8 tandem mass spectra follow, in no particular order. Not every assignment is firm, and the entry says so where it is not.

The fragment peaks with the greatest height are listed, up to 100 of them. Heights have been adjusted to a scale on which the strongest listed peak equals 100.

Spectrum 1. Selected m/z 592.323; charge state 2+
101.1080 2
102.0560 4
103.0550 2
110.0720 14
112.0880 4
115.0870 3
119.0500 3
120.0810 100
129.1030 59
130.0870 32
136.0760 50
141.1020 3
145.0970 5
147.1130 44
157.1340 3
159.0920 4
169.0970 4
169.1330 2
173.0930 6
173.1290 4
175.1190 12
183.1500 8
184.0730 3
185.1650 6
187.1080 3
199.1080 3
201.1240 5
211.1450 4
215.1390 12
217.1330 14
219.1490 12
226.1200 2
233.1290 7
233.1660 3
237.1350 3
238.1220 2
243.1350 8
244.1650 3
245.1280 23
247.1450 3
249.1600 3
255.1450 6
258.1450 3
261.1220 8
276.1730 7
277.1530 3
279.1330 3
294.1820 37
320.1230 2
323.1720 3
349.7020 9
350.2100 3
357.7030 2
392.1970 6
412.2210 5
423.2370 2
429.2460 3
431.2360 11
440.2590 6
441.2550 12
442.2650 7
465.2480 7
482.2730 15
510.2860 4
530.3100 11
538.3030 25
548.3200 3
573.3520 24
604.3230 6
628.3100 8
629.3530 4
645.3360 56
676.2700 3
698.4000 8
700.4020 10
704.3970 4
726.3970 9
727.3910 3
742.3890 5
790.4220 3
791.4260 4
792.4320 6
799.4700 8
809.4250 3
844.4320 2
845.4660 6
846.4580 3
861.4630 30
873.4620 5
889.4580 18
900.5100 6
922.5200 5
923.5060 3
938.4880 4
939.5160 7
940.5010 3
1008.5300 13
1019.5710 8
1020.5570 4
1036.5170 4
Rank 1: YPIRDPFFK picked at isotope +1 (confidence 99%)
Theoretical neutral mass: 1181.6233 Da; Order not fixed by the main ion series: none
Peak annotations: {"147.1130": "y1 +K", "294.1820": "y2 +F", "441.2550": "y3 +F", "538.3030": "y4 +P", "809.4250": "y6 +RD", "922.5200": "y7 +I", "1019.5710": "y8 +P", "510.2860": "y8++", "261.1220": "b2 +YP", "530.3100": "b4 +IR", "645.3360": "b5 +D", "323.1720": "b5++", "742.3890": "b6 +P", "889.4580": "b7 +F", "1036.5170": "b8 +F", "129.1030": "y1-H2O", "130.0870": "y1-NH3", "276.1730": "y2-H2O", "277.1530": "y2-NH3", "423.2370": "y3-H2O", "791.4260": "y6-H2O", "628.3100": "b5-NH3", "233.1290": "a2", "861.4630": "a7", "1008.5300": "a8", "183.1500": "int. PI-CO", "211.1450": "int. PI", "217.1330": "int. PF-CO", "245.1280": "int. PF", "392.1970": "int. PFF", "482.2730": "int. PIRD", "726.3970": "int. PIRDPF", "101.1080": "K immonium", "112.0880": "R-NH3 immonium", "120.0810": "F immonium", "136.0760": "Y immonium", "792.4320": "y6-H2O iso1"}

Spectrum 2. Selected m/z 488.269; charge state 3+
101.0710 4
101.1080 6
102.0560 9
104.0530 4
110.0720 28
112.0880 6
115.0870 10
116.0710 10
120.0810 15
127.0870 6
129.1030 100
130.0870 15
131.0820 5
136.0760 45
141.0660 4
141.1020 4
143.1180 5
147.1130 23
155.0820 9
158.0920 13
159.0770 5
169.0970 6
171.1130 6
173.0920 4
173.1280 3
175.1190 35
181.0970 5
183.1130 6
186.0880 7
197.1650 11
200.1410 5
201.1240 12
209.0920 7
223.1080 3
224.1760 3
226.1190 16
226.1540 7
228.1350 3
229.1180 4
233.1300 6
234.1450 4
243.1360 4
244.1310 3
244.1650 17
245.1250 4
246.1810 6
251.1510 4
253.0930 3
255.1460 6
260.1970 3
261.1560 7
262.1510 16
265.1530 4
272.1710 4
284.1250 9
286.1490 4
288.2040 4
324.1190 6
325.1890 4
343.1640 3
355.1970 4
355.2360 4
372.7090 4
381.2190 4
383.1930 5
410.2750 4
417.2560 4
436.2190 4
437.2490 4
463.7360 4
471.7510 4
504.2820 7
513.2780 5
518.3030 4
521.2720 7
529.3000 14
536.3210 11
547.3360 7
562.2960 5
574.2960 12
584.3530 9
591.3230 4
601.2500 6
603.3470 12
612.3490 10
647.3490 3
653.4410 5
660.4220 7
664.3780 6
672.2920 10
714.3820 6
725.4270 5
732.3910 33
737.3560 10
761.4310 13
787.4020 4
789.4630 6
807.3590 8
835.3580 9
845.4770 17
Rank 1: ASRPTVLYSNTPR picked at isotope +1 (confidence 99%)
Theoretical neutral mass: 1460.7736 Da; Order not fixed by the main ion series: A1-S2, P4-T5, N10-T11
Peak annotations: {"175.1190": "y1 +R", "272.1710": "y2 +P", "244.1310": "y4++ +NT", "574.2960": "y5 +S", "737.3560": "y6 +Y", "159.0770": "b2 +AS", "158.0920": "b3++ +R", "513.2780": "b5 +PT", "612.3490": "b6 +V", "725.4270": "b7 +L", "255.1460": "y2-NH3", "141.0660": "b2-H2O", "131.0820": "a2", "584.3530": "a6", "112.0880": "R-NH3 immonium", "136.0760": "Y immonium"}

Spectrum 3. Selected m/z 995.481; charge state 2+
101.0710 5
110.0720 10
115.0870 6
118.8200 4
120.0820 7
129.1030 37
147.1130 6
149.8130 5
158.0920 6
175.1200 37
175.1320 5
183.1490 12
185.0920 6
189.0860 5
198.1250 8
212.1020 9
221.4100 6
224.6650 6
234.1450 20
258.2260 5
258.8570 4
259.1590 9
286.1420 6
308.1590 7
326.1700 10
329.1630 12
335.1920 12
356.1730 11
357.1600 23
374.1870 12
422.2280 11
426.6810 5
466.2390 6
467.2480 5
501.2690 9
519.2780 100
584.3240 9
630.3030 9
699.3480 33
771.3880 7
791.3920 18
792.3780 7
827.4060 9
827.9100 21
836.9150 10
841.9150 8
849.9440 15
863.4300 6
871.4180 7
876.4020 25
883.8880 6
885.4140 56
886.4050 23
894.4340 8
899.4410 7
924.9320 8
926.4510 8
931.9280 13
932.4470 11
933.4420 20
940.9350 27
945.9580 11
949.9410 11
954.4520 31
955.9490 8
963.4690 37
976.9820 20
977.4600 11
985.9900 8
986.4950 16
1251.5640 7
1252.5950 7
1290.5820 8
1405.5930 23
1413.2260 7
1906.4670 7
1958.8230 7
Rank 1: KMNPIDGENAQGSQPSTSK picked at isotope +1 (confidence 98%)
Theoretical neutral mass: 1987.9269 Da; Order not fixed by the main ion series: K1-N3, P4-I5, G7-E8, N9-Q11, G12-Q14
Peak annotations: {"147.1130": "y1 +K", "234.1450": "y2 +S", "335.1920": "y3 +T", "422.2280": "y4 +S", "519.2780": "y5 +P", "791.3920": "y8 +GSQ", "1290.5820": "y13", "374.1870": "b3 +KMN", "584.3240": "b5 +PI", "699.3480": "b6 +D", "885.4140": "b8 +GE", "129.1030": "y1-H2O", "501.2690": "y5-H2O", "630.3030": "y6-NH3", "356.1730": "b3-H2O", "357.1600": "b3-NH3", "286.1420": "int. IDG", "326.1700": "int. PID", "101.0710": "Q immonium"}

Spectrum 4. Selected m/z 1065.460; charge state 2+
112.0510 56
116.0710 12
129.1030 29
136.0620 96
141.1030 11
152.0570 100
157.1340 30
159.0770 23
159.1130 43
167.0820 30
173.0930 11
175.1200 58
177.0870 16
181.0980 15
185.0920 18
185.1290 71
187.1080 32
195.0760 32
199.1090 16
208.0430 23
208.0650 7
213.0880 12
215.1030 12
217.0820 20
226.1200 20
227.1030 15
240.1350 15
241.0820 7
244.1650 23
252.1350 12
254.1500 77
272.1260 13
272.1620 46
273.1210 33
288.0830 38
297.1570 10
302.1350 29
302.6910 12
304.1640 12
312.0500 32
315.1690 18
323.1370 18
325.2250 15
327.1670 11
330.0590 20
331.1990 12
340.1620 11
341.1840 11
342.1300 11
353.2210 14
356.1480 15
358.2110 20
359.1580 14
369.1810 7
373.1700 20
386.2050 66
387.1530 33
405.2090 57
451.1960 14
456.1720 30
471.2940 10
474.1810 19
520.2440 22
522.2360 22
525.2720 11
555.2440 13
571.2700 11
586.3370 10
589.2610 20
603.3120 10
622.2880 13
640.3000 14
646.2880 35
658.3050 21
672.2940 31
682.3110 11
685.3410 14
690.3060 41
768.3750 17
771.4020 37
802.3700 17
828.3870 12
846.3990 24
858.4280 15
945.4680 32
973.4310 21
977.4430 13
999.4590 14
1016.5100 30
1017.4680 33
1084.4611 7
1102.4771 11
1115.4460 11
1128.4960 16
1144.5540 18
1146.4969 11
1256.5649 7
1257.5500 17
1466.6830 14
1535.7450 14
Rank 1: IASVDGDVQEGNGVT[+79.9663]SDTER picked at isotope +1 (confidence 90%)
Theoretical neutral mass: 2127.8958 Da; Order not fixed by the main ion series: I1-A2, V4-D7, V8-E10, G11-S16
Peak annotations: {"175.1200": "y1 +R", "304.1640": "y2 +E", "405.2090": "y3 +T", "520.2440": "y4 +D", "1115.4460": "y10", "185.1290": "b2 +IA", "272.1620": "b3 +S", "658.3050": "b7", "589.2610": "y5-H2O", "690.3060": "y6-H3PO4", "846.3990": "y8-H3PO4", "1017.4680": "y10-H3PO4", "1146.4969": "y11-H3PO4", "254.1500": "b3-H2O", "353.2210": "b4-H2O", "525.2720": "b6-H2O", "640.3000": "b7-H2O", "157.1340": "a2", "244.1650": "a3", "272.1260": "int. VDG", "288.0830": "int. DGD", "302.1350": "int. SVD", "359.1580": "int. SVDG", "387.1530": "int. VDGD"}

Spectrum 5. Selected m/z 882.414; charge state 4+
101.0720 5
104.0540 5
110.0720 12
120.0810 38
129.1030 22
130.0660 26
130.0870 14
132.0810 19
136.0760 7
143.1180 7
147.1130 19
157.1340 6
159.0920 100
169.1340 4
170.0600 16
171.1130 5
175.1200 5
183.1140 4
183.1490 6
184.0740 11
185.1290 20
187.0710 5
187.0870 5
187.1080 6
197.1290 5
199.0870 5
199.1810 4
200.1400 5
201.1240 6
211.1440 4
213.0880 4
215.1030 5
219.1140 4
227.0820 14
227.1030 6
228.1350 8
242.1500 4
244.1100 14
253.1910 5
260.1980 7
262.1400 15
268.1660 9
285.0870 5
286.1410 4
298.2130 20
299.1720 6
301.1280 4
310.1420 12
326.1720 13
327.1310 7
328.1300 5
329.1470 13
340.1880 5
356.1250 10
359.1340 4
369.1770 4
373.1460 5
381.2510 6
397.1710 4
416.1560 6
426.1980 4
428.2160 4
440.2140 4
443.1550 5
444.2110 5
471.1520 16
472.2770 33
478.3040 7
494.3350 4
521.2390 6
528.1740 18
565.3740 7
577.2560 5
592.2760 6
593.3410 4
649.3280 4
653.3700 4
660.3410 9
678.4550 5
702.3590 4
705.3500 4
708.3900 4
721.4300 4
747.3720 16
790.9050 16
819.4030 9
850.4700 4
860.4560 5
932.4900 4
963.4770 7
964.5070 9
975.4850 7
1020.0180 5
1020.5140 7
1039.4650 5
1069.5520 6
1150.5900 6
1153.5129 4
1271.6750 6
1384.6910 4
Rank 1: WGEDGIAGVC[+57.0215]DTHGLQN[+0.9840]IAFSFWNEKDAFLK (confidence 50%); alternatively WGEDGIAGVC[+57.0215]DTHGLQNIAFSFWNEKDAFLK picked at isotope +1 (confidence 25%); alternatively WGEDGIAGVC[+57.0215]DTHGLQ[+0.9840]NIAFSFWNEKDAFLK (confidence 10%)
The extra dalton could be deamidation or an isotope peak.
Peak annotations, assuming the first: {"147.1130": "y1 +K", "260.1980": "y2 +L", "478.3040": "y4 +AF", "593.3410": "y5 +D", "721.4300": "y6 +K", "850.4700": "y7 +E", "964.5070": "y8 +N", "1150.5900": "y9 +W", "649.3280": "y10++ +F", "1384.6910": "y11 +S", "244.1100": "b2 +WG", "373.1460": "b3 +E", "129.1030": "y1-H2O", "130.0870": "y1-NH3", "228.1350": "int. AGV", "242.1500": "int. GIA", "286.1410": "int. DGI", "299.1720": "int. GLQ", "428.2160": "int. QN[+0.9840]IA", "444.2110": "int. EKDA", "101.0720": "Q immonium", "110.0720": "H immonium", "120.0810": "F immonium", "159.0920": "W immonium"}

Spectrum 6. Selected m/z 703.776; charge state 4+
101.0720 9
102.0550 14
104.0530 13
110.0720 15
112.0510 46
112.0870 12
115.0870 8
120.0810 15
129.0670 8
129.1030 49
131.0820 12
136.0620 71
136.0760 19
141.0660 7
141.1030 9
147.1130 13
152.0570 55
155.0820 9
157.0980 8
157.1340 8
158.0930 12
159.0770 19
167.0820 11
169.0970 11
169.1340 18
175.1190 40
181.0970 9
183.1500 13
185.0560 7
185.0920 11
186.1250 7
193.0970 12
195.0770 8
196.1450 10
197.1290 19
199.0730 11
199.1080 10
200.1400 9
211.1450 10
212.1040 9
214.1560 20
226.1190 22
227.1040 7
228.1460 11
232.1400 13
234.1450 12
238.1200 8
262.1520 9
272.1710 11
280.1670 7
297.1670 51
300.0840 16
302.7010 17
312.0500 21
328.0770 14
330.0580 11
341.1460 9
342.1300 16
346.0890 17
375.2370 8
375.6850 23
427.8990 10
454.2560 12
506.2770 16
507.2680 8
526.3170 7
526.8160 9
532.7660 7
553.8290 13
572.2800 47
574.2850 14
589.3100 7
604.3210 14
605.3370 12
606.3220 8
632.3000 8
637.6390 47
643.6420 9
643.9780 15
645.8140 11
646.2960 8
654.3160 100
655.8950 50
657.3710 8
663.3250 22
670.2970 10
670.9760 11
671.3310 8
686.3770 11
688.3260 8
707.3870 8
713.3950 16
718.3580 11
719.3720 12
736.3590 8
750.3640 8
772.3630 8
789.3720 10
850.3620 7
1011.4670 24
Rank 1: AKNVEEDNES[+79.9663]DLS[+79.9663]EPEDPM[+15.9949]MLSR picked at isotope +1 (confidence 70%)
Peak annotations: {"175.1190": "y1 +R", "262.1520": "y2 +S", "375.2370": "y3 +L", "506.2770": "y4 +M", "750.3640": "y6 +PM[+15.9949]", "375.6850": "y6++", "200.1400": "b2 +AK", "671.3310": "b6", "158.0930": "y1-NH3", "589.3100": "y5-CH4SO", "654.3160": "b6-NH3", "102.0550": "E immonium", "104.0530": "M immonium", "112.0870": "R-NH3 immonium"}

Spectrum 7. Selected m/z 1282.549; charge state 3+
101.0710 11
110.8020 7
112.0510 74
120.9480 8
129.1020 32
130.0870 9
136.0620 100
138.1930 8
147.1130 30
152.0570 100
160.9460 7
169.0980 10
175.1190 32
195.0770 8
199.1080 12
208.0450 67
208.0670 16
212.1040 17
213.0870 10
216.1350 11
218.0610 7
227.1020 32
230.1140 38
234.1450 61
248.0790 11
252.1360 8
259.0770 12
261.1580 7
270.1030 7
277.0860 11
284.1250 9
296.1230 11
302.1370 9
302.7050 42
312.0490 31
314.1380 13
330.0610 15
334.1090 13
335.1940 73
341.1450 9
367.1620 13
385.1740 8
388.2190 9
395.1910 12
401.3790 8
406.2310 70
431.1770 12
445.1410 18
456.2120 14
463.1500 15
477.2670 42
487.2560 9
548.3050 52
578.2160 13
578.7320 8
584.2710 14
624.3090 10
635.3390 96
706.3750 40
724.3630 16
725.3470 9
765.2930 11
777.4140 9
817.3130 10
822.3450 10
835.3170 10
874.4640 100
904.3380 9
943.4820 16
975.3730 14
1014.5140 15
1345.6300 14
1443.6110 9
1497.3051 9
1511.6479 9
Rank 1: SDVEM[+15.9949]ADASAAQTPAPESAAQTQQTDDAS[+79.9663]PAASAAATSK picked at isotope +1 (confidence 90%)
Theoretical neutral mass: 3843.6266 Da; Order not fixed by the main ion series: S1-V3, A6-A8, S9-Q24, T25-S29
Peak annotations: {"147.1130": "y1 +K", "234.1450": "y2 +S", "335.1940": "y3 +T", "406.2310": "y4 +A", "477.2670": "y5 +A", "548.3050": "y6 +A", "635.3390": "y7 +S", "706.3750": "y8 +A", "777.4140": "y9 +A", "874.4640": "y10 +P", "1443.6110": "y15", "302.1370": "b3 +SDV", "431.1770": "b4 +E", "578.2160": "b5 +M[+15.9949]", "835.3170": "b8 +ADA", "129.1020": "y1-H2O", "130.0870": "y1-NH3", "216.1350": "y2-H2O", "388.2190": "y4-H2O", "943.4820": "y11-H3PO4", "1014.5140": "y12-H3PO4", "1345.6300": "y15-H3PO4", "284.1250": "b3-H2O", "817.3130": "b8-H2O", "904.3380": "b9-H2O", "975.3730": "b10-H2O", "169.0980": "int. PA", "199.1080": "int. TP", "212.1040": "int. QT-H2O", "227.1020": "int. PE", "230.1140": "int. QT", "259.0770": "int. EM[+15.9949]-H2O", "277.0860": "int. EM[+15.9949]", "296.1230": "int. PES-H2O", "314.1380": "int. PES", "334.1090": "int. M[+15.9949]AD", "385.1740": "int. APES", "395.1910": "int. PAPE", "456.2120": "int. PESAA", "463.1500": "int. EM[+15.9949]AD", "584.2710": "int. PESAAQ", "101.0710": "Q immonium"}

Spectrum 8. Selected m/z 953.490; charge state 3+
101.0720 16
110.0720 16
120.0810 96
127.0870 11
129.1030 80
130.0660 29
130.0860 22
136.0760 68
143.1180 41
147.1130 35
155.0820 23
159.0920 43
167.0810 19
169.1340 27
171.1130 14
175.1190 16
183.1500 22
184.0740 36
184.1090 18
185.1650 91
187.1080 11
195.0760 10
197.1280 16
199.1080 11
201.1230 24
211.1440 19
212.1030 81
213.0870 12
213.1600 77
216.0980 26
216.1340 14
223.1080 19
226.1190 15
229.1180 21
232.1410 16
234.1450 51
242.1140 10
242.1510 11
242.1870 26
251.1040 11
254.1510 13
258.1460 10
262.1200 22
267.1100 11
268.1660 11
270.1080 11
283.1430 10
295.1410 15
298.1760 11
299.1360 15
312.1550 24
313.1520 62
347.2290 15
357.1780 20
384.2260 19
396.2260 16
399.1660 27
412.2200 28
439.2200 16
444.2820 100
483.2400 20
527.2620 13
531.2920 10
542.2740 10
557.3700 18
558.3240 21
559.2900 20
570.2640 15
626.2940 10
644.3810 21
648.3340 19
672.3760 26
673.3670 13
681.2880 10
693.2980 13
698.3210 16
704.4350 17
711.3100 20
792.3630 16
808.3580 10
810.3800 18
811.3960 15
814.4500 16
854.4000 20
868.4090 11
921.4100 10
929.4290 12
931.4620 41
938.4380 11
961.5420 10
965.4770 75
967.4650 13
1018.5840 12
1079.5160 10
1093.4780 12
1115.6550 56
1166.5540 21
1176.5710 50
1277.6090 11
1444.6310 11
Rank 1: GKNSGDVDGVSYFNTSLPGSGIFLPLSK picked at isotope +2 (confidence 80%); alternatively GKNSGDVDGVSYFN[+0.9840]TSLPGSGIFLPLSK picked at isotope +1 (confidence 5%)
The extra dalton could be deamidation or an isotope peak.
Peak annotations, assuming the first: {"147.1130": "y1 +K", "234.1450": "y2 +S", "347.2290": "y3 +L", "444.2820": "y4 +P", "557.3700": "y5 +L", "704.4350": "y6 +F", "1018.5840": "y10", "1115.6550": "y11 +P", "558.3240": "y11++", "929.4290": "b10", "129.1030": "y1-H2O", "130.0860": "y1-NH3", "216.1340": "y2-H2O", "283.1430": "b3-NH3", "242.1140": "int. PGS", "258.1460": "int. SGI", "268.1660": "int. LPG", "298.1760": "int. SLP", "299.1360": "int. PGSG", "412.2200": "int. PGSGI", "559.2900": "int. PGSGIF", "120.0810": "F immonium", "136.0760": "Y immonium"}

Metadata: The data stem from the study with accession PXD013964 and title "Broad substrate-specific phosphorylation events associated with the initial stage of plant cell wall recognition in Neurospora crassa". Origin (species): Neurospora crassa. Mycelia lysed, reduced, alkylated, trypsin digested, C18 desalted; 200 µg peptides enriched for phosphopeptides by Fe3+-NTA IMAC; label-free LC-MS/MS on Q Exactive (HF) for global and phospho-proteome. Cleaved with trypsin.